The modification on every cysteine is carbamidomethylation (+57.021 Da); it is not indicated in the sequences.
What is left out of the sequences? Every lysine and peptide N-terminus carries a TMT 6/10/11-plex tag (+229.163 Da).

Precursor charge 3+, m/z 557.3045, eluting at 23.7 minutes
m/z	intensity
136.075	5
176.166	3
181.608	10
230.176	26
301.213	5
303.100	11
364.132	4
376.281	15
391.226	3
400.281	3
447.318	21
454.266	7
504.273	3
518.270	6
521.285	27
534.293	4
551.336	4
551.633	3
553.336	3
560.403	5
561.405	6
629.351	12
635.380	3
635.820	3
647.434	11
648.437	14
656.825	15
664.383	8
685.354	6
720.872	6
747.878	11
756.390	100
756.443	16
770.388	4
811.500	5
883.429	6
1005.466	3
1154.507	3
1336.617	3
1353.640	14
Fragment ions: {"301.213": "b1", "376.281": "y1", "400.281": "b2", "521.285": "y7 2+", "551.633": "p-NH3 3+", "629.351": "b4", "635.380": "y3", "635.820": "y9 2+", "685.354": "y10 2+"}
Match: AVNDAIAEMQK, carrying a sodium ion in place of a proton (+21.982 Da) at an undetermined site
Assignment confidence: high, 90%
Source protein: L-cystine-binding protein TcyJ (tcyJ, P0AEM9) | Position in protein: 238-248 | Taxon: Escherichia coli | Observed mass: 1668.892 Da

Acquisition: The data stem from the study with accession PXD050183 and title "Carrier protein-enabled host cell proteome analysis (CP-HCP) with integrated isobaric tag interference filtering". The material is from Escherichia coli. Sample details: strain: DH5-alpha; material: cell lysate digest; medium: LB broth. Proteins were proteolysed with trypsin. Mass spectrometer Orbitrap Fusion, fragmentation HCD.